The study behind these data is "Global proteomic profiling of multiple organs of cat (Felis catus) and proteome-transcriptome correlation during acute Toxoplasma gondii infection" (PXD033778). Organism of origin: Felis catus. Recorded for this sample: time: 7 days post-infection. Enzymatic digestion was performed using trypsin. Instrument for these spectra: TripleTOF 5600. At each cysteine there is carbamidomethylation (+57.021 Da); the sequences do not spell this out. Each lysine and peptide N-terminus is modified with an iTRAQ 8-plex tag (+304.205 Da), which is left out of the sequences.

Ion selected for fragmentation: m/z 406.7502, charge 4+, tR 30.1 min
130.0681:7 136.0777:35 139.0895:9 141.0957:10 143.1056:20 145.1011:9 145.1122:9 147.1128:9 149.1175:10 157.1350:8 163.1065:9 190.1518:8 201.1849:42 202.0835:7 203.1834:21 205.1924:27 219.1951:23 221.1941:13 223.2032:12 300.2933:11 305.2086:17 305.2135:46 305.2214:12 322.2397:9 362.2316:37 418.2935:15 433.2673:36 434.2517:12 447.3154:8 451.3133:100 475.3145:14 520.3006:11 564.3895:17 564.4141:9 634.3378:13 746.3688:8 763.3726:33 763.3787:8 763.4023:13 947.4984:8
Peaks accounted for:
  451.31 y1
  564.39 y2
  433.27 b1
  520.30 b2
  634.34 b3
  763.38 b4
  947.50 b6
  305.21 cleaved tag
Putative IDs:
  QSNELALLK | 99%
Elemental formula: C58[13C]14H126N18[15N]2O21
Error: -6.1 ppm
Bond coverage: 7 of 8
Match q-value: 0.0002
Measured neutral mass: 1622.972 Da
Order not shown by the fragments: L5-A6